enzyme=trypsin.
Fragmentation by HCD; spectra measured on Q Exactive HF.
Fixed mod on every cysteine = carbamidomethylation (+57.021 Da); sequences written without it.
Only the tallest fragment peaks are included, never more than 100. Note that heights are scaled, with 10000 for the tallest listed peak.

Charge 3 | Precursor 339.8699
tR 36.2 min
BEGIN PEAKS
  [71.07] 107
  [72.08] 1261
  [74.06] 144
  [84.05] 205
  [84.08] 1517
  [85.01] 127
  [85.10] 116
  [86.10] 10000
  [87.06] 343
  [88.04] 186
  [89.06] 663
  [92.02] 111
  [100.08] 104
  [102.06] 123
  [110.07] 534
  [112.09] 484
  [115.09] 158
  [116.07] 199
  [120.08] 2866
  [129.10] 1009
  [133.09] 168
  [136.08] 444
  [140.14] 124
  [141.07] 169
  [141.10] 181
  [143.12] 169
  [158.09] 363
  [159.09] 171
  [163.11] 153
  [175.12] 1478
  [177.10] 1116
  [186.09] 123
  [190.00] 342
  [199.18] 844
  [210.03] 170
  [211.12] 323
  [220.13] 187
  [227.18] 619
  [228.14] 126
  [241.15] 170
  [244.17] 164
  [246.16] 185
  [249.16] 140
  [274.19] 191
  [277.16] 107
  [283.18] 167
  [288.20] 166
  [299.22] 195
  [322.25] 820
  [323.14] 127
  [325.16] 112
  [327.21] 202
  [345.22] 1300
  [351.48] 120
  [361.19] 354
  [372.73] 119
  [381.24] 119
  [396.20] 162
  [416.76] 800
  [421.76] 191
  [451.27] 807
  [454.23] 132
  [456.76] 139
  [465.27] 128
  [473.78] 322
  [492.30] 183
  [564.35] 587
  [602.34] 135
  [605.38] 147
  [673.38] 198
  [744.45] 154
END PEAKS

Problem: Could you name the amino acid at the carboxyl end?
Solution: Arginine, symbol R.

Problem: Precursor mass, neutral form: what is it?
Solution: It comes to 1016.588 Da, via (m/z − 1.00728) × 3.

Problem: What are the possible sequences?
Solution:
1) ANARLFGIR - 99%

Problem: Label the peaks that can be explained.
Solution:
| m/z | ion |
|---|---|
| 175.12 | y1 +R |
| 288.20 | y2 +I |
| 345.22 | y3 +G |
| 492.30 | y4 +F |
| 605.38 | y5 +L |
| 381.24 | y6^2 +R |
| 416.76 | y7^2 +A |
| 473.78 | y8^2 +N |
| 186.09 | b2 +AN |
| 673.38 | b6 |
| 327.21 | y3-H2O |
| 744.45 | y6-NH3 |
| 372.73 | y6-NH3^2 |
| 465.27 | y8-NH3^2 |
| 396.20 | b4-NH3 |
| 158.09 | a2 |
| 228.14 | int. AR |
| 86.10 | immonium L/I |
| 87.06 | immonium N |
| 112.09 | immonium R-NH3 |
| 120.08 | immonium F |

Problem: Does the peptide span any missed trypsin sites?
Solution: Yes; the enzyme missed 1, after R4.